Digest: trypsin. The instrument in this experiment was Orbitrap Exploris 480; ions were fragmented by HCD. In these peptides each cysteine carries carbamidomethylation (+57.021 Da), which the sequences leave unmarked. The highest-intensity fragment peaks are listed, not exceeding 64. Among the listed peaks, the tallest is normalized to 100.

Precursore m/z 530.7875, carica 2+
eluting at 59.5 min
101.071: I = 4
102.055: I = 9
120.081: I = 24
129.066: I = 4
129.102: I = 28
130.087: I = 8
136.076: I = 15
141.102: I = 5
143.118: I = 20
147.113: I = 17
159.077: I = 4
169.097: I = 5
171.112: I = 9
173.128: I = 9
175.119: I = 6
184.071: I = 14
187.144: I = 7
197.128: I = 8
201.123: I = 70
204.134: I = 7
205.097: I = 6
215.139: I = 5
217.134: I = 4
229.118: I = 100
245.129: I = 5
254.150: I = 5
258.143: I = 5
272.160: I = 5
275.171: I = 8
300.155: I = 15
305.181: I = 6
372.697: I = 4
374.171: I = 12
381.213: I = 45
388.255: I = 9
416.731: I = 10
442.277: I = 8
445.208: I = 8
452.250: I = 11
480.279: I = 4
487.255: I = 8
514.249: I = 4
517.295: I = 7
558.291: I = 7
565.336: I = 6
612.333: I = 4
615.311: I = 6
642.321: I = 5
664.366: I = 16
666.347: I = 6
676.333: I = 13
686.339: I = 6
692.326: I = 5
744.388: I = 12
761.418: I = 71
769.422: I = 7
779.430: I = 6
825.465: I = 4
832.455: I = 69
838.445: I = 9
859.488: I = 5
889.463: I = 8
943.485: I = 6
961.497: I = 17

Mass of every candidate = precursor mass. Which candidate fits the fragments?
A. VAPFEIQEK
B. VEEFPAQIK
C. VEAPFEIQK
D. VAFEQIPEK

C = VEAPFEIQK.

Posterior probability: 0.99
Ion assignments: 101.071 imm(Q) | 102.055 imm(E) | 120.081 imm(F) | 129.102 y1-H2O | 130.087 y1-NH3 | 141.102 AP-CO internal | 147.113 y1 | 169.097 AP internal | 201.123 a2 | 217.134 PF-CO internal | 229.118 b2 | 245.129 PF internal | 258.143 y2-NH3 | 272.160 a3 | 275.171 y2 | 300.155 b3 | 372.697 y6-NH3(2+) | 374.171 PFE internal | 381.213 y6(2+) | 388.255 y3 | 416.731 y7(2+) | 445.208 EAPF internal | 487.255 PFEI internal | 517.295 y4 | 615.311 PFEIQ internal | 664.366 y5 | 744.388 y6-NH3 | 761.418 y6 | 832.455 y7 | 943.485 y8-H2O | 961.497 y8